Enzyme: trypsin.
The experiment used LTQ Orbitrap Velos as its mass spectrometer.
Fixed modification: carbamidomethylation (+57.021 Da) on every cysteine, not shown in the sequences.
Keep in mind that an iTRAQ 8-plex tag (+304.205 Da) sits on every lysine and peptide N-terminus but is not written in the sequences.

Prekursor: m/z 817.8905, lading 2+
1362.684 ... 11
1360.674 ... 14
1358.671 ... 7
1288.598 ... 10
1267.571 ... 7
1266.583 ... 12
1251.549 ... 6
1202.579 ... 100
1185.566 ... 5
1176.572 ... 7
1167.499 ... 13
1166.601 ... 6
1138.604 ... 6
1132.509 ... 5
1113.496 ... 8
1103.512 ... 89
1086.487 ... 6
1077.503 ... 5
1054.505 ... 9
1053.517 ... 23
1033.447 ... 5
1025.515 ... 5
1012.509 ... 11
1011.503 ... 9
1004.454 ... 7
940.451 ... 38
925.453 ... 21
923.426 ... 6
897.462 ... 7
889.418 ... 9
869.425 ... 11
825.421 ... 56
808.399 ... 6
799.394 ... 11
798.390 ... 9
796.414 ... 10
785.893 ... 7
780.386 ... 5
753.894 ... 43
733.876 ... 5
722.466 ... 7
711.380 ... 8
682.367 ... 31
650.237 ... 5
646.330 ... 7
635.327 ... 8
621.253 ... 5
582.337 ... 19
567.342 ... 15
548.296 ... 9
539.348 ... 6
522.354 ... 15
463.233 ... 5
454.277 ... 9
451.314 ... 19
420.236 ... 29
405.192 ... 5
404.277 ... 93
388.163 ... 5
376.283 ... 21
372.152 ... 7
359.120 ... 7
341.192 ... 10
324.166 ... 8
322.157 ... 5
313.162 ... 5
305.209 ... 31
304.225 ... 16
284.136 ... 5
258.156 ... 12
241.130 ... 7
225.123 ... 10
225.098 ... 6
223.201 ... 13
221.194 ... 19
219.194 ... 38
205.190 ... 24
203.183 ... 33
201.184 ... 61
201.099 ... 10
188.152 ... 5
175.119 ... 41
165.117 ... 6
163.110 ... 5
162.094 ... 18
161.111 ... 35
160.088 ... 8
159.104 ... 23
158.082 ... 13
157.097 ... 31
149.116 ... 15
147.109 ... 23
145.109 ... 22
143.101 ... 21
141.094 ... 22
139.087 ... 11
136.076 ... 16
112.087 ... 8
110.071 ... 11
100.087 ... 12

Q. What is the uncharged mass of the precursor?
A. From (m/z − 1.00728) × 2 we get 1633.766 Da.

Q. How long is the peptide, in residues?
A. Length: 10 residues.

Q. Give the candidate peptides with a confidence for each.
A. VYDNEQLM(ox)M(ox)R
ID confidence: 0.99
Other candidates: n/a

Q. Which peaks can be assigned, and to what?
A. imm. R-17 (112.087), imm. Y (136.076), y1 (175.119), y2-64 (258.156), y2 (322.157), a1 (376.283), b1 (404.277), y3-64 (405.192), a2 (539.348), b2 (567.342), y5-64 (646.330), b3 (682.367), prec-64^2 (785.893), b4 (796.414), y7-64 (889.418), a5 (897.462), b5 (925.453), a6 (1025.515), b6 (1053.517), a7 (1138.604), b7 (1166.601)

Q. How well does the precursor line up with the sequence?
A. Calc. m/z 817.8946, error -5.0 ppm.